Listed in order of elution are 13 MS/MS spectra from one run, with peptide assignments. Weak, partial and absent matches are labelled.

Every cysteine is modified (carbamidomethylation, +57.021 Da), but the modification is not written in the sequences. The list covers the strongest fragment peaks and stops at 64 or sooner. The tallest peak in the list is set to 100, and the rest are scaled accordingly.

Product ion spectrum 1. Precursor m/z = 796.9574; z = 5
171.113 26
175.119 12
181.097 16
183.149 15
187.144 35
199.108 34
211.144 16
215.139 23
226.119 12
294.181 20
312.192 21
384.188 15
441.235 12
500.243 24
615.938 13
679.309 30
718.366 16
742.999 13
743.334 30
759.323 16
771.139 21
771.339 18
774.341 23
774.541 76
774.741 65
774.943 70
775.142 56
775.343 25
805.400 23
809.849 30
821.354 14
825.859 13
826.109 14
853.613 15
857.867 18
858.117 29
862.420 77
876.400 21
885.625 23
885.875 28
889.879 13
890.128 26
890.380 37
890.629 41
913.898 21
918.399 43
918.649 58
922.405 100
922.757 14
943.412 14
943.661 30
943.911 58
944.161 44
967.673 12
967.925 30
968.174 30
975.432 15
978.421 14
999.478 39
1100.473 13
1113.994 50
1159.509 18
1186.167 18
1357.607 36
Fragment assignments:
175.12 → y1+
183.15 → a2+
211.14 → b2+
294.18 → b3-H2O+
312.19 → b3+
384.19 → int PGTQ
441.24 → int PTLE
500.24 → y9++
679.31 → y12++
718.37 → y6+
743.00 → y20+++
743.33 → y20+++ isotope
759.32 → y13++
774.34 → y35^5
774.54 → y35^5 isotope
774.74 → y35^5 2nd isotope
774.94 → y35^5 3rd isotope
805.40 → y7+
809.85 → y14++
862.42 → y8+
876.40 → y25+++
913.90 → y16-NH3++
922.41 → y16++
975.43 → y27+++
999.48 → y9+
1113.99 → y20++
1159.51 → y10+
1186.17 → y32+++
1357.61 → y12+
Suggested sequence: IPTLEECDVCHGSGAKPGTQPQTCPTCHGSGQVQMR
Reliability: 0.90
Error: +0.4 ppm
Matched intensity: 50%
Cleavages seen: 17 of 35
Residues whose order the peaks leave open: E5-V9, C10-H11, G12-K16, P17-Q20, P21-Q22, P25-T26, G31-M35

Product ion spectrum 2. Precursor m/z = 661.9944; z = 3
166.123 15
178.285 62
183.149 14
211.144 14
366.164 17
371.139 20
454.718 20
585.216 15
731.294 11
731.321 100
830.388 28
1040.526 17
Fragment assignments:
166.12 → y3++
366.16 → b6++
731.32 → b6+
Suggested sequence: NQQGRM(ox)TFM(ox)KNIGDALK
Reliability: 0.60
Other candidates: anything else (prob. 0.40)

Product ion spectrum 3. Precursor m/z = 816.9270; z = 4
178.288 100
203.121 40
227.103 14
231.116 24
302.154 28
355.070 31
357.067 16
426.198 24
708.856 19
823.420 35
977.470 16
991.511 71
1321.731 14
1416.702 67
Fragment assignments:
203.12 → a2+
227.10 → int EP
231.12 → b2+
302.15 → b3+
426.20 → int PEAQ
708.86 → y12++
823.42 → y6+
991.51 → y8+
1416.70 → y12+
Suggested sequence: VMAAIEEEPVRQPATLIPEAQPAPHQWQK
Reliability: 0.60
Other candidates: anything else (prob. 0.40)

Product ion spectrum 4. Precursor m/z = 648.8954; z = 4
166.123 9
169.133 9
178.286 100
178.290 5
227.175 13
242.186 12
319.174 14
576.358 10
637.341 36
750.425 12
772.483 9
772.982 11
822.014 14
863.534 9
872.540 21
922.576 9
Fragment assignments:
227.18 → b2+
242.19 → int LK
319.17 → y5++
637.34 → y5+
750.43 → y6+
772.48 → b14++
772.98 → b14++ isotope
822.01 → b15++
863.53 → b16-H2O++
872.54 → b16++
Suggested sequence: LLLKPLEGIERPALVTVLPHQQK
Reliability: 0.90
Error: -0.1 ppm
Matched intensity: 51%
Cleavages seen: 6 of 22
Residues whose order the peaks leave open: L3-L14, P19-K23

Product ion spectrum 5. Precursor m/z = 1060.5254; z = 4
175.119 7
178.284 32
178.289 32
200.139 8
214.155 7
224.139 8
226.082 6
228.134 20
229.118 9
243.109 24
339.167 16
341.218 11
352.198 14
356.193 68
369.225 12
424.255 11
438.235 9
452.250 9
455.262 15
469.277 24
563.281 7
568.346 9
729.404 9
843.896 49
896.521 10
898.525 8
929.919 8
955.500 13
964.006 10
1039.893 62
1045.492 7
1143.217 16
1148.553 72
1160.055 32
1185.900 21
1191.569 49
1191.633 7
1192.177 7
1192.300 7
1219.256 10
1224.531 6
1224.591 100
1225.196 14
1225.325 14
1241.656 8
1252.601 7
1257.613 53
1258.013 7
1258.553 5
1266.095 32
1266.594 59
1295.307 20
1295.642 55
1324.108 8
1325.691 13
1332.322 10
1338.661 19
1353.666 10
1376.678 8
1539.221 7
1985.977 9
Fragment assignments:
175.12 → y1+
200.14 → a2+
228.13 → b2+
229.12 → int VE
243.11 → int NQ
339.17 → b3-NH3+
341.22 → int QLV
352.20 → y3-NH3+
356.19 → b3+
369.23 → y3+
452.25 → b4-NH3+
455.26 → int NQLV
469.28 → b4+
568.35 → b5+
729.40 → y7+
843.90 → y15++
929.92 → y17++
955.50 → y9+
1148.55 → y31+++
1160.06 → y21++
1191.57 → y32+++
1191.63 → y11-NH3+
1224.59 → y33+++
1257.61 → y34+++
1266.10 → y23++
1266.59 → y23++ isotope
1295.31 → y35+++
1295.64 → y35+++ isotope
Suggested sequence: INQLVVEPTLQTTRDPDIYAIGDCASCPRPEGGFVPPR
Reliability: 0.90
Error: -3.9 ppm
Matched intensity: 66%
Cleavages seen: 14 of 37
Residues whose order the peaks leave open: I1-N2, P8-D15, P16-D17, I18-I21, G22-D23, C24-R29, P30-E31, G32-V35

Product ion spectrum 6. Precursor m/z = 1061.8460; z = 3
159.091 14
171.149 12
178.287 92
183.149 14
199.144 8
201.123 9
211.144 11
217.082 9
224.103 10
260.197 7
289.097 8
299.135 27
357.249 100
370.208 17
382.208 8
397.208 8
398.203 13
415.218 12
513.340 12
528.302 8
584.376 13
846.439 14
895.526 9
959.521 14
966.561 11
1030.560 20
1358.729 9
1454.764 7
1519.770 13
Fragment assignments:
171.15 → a2+
183.15 → int PI-CO
199.14 → b2+
201.12 → int SL
211.14 → int PI
217.08 → int SE
260.20 → y2+
289.10 → int CGA
357.25 → y3+
397.21 → b4-H2O+
415.22 → b4+
513.34 → y5+
528.30 → b5+
584.38 → y6+
846.44 → y8+
895.53 → y9-CH4SO+
959.52 → y9+
966.56 → y10-CH4SO+
1030.56 → y10+
1358.73 → y14+
1454.76 → y15-CH4SO+
Suggested sequence: VVSEITESNGSSSMASVCGASLALM(ox)DAGVPIK
Reliability: 0.90
Error: +0.5 ppm
Matched intensity: 62%
Cleavages seen: 11 of 31
Residues whose order the peaks leave open: S3-E4, T6-C18, G19-L22, M25-D26, G28-V29, I31-K32

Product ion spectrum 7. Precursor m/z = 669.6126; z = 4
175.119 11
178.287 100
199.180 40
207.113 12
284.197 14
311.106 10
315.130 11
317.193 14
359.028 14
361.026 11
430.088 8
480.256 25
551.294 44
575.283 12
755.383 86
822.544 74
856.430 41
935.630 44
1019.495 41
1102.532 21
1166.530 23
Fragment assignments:
175.12 → y1+
199.18 → a2+
284.20 → b3+
311.11 → int M(ox)Y
315.13 → int ADQ
317.19 → y3+
480.26 → y4+
551.29 → y5+
755.38 → y7+
822.54 → b8+
856.43 → y8+
935.63 → b9+
1019.50 → y9+
1102.53 → y10-CH4SO+
1166.53 → y10+
Suggested sequence: ILGLKPTVIFADQIM(ox)YTGFAYAAR
Reliability: 0.90
Error: +0.8 ppm
Matched intensity: 76%
Cleavages seen: 11 of 23
Residues whose order the peaks leave open: I1-G3, L4-V8, F10-I14, G18-F19

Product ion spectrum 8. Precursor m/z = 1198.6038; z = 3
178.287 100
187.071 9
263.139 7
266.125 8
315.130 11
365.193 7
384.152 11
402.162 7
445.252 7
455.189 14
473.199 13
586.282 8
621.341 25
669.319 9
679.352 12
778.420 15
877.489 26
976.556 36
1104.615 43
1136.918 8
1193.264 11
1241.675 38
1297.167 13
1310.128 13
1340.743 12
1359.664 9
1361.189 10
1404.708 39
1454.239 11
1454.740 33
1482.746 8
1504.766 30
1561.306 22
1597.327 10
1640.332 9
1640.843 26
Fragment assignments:
187.07 → b2+
266.13 → int HQ
315.13 → b3+
365.19 → int VHQ
384.15 → b4-H2O+
402.16 → b4+
445.25 → y5+
455.19 → b5-H2O+
473.20 → b5+
586.28 → b6+
621.34 → y12++
669.32 → b7-H2O+
679.35 → y7+
778.42 → y8+
877.49 → y9+
976.56 → y10+
1104.62 → y11+
1241.68 → y12+
1340.74 → y13+
1361.19 → y25++
1404.71 → y26++
1454.24 → y27++
1454.74 → y27++ isotope
1504.77 → y28++
1561.31 → y29++
1640.33 → y31++
1640.84 → y31++ isotope
Suggested sequence: DAQSALTVSETTFGRDFNEALVHQVVVAYAAGAR
Reliability: 0.90
Error: -0.4 ppm
Matched intensity: 73%
Cleavages seen: 16 of 33
Residues whose order the peaks leave open: D1-A2, E10-L21, A28-Y29, A30-R34

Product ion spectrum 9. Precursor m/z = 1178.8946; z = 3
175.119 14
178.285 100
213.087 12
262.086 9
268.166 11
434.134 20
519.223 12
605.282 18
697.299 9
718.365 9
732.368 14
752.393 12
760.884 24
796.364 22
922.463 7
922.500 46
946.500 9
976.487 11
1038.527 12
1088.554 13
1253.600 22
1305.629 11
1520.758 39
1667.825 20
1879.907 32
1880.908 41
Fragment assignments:
175.12 → y1+
213.09 → int PD
262.09 → int NM(ox)
268.17 → int PGL
434.13 → b4+
697.30 → int PSDHM(ox)L
752.39 → y6+
760.88 → y14++
922.50 → y8+
1253.60 → y11+
1520.76 → y14+
1667.83 → y15+
1879.91 → y17+
1880.91 → y17+ isotope
Suggested sequence: GDNM(ox)IVLTPSDHM(ox)LVPDFPGLSEDGITITFDR
Reliability: 0.90
Error: -2.1 ppm
Matched intensity: 57%
Cleavages seen: 8 of 31
Residues whose order the peaks leave open: G1-M4, I5-V15, P16-D17, P19-L21, S22-D24, G25-I26, T27-D31

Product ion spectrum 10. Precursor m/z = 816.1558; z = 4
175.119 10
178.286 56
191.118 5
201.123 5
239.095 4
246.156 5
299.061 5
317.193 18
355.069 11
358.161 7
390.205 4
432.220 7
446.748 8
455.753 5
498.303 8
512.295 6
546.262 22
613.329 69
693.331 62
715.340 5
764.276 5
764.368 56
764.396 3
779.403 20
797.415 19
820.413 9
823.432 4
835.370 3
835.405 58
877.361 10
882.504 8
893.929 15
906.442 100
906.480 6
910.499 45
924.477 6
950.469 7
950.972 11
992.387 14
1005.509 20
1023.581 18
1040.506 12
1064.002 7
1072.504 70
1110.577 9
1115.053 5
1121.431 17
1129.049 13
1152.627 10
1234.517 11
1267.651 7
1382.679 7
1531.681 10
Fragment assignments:
175.12 → y1+
201.12 → int SL
246.16 → y2+
317.19 → y3+
358.16 → int EID
390.21 → b7-H2O++
432.22 → y4+
446.75 → b8-H2O++
455.75 → b8++
498.30 → b4+
512.30 → b9++
546.26 → y5+
613.33 → b5+
693.33 → y6+
715.34 → b18+++
764.37 → y7+
779.40 → b7-H2O+
797.42 → b7+
820.41 → b14++
835.41 → y8+
882.50 → a8+
893.93 → b15++
906.44 → y9+
910.50 → b8+
950.47 → b16++
950.97 → b16++ isotope
1005.51 → y10+
1023.58 → b9+
1064.00 → b18-NH3++
1072.50 → b18++
1129.05 → b19++
1152.63 → b10+
1267.65 → b11+
1382.68 → b12+
Suggested sequence: RVEIDPSLLEDDKEM(ox)LEDLVAAAFNDAAR
Reliability: 0.99
Error: +2.1 ppm
Matched intensity: 79%
Cleavages seen: 22 of 28
Residues whose order the peaks leave open: R1-I4, P6-S7, K13-E14, E17-D18

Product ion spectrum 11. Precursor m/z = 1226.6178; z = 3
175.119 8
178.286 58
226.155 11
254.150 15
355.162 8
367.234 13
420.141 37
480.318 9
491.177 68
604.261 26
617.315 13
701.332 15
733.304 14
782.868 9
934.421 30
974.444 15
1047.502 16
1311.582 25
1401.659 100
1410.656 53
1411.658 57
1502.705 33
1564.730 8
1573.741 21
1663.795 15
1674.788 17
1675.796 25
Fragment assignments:
175.12 → y1+
254.15 → int VPG
355.16 → int PEQ
367.23 → int PGVL
480.32 → int PGVLL
617.32 → y5+
701.33 → y12++
934.42 → y8+
1047.50 → y9+
1401.66 → y12+
1502.71 → y13+
1573.74 → y14+
1674.79 → y15+
1675.80 → y15+ isotope
Suggested sequence: EYQAIEQLAEHVPGVLLLTATPEQLGMESHFAR
Reliability: 0.90
Error: -6.6 ppm
Matched intensity: 45%
Cleavages seen: 8 of 32
Residues whose order the peaks leave open: E1-L18, P22-Q24, G26-E28, S29-A32

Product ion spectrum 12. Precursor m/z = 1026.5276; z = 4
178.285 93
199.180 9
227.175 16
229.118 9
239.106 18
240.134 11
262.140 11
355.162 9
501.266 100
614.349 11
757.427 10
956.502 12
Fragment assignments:
199.18 → a2+
227.18 → b2+
229.12 → int ID
240.13 → int PAA
262.14 → y2+
355.16 → int PAAD
501.27 → y5+
614.35 → y6+
757.43 → b8+
956.50 → y9+
Suggested sequence: LLVM(ox)GGGIIGLEMGTVYHALGSQIDVVEMFDQVIPAADK
Reliability: 0.45
Other candidates: LLVMGGGIIGLEMGTVYHALGSQIDVVEM(ox)FDQVIPAADK (prob. 0.05); LLVMGGGIIGLEM(ox)GTVYHALGSQIDVVEMFDQVIPAADK (prob. 0.05); anything else (prob. 0.45)
Same sequence; the site is what is uncertain.

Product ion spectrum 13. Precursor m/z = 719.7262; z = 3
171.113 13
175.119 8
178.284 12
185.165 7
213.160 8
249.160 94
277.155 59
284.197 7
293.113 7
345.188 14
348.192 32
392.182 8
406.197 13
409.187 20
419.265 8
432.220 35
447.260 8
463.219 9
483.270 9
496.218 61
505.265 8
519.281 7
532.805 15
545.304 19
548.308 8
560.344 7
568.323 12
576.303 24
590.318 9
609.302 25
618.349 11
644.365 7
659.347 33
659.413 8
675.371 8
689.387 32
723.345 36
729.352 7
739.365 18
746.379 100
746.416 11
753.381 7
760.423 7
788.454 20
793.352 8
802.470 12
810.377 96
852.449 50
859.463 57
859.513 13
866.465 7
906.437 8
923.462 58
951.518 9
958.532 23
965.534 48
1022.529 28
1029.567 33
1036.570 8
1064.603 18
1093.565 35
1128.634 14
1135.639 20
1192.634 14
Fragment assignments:
171.11 → int AV
175.12 → y1+
185.17 → int LV-CO
213.16 → int LV
249.16 → a2+
277.16 → b2+
284.20 → int LAV
293.11 → int EY
345.19 → y3-CH4SO+
348.19 → b3+
392.18 → int VEY
406.20 → int EYL
409.19 → y3+
419.27 → a4+
432.22 → y4-CH4SO+
447.26 → b4+
463.22 → int AVEY
496.22 → y4+
505.27 → int VEYL
519.28 → int EYLL
545.30 → y5-CH4SO+
548.31 → a5+
576.30 → b5+
609.30 → y5+
659.35 → y6-CH4SO+
723.35 → y6+
739.37 → b6+
746.38 → y7-CH4SO+
793.35 → y7-NH3+
810.38 → y7+
852.45 → b7+
859.46 → y8-CH4SO+
906.44 → y8-NH3+
923.46 → y8+
958.53 → y9-CH4SO+
965.53 → b8+
1022.53 → y9+
1029.57 → y10-CH4SO+
1064.60 → b9+
1093.57 → y10+
1128.63 → y11-CH4SO+
1135.64 → b10+
1192.63 → y11+
Suggested sequence: YLAVEYLLVAVLSNLSSM(ox)R
Reliability: 0.99
Error: +0.8 ppm
Matched intensity: 84%
Cleavages seen: 16 of 18
Residues whose order the peaks leave open: Y1-L2, S17-M18

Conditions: In terms of species, the sample is from Escherichia coli. Digestion protease: trypsin. The measurements were made on Orbitrap Fusion Lumos.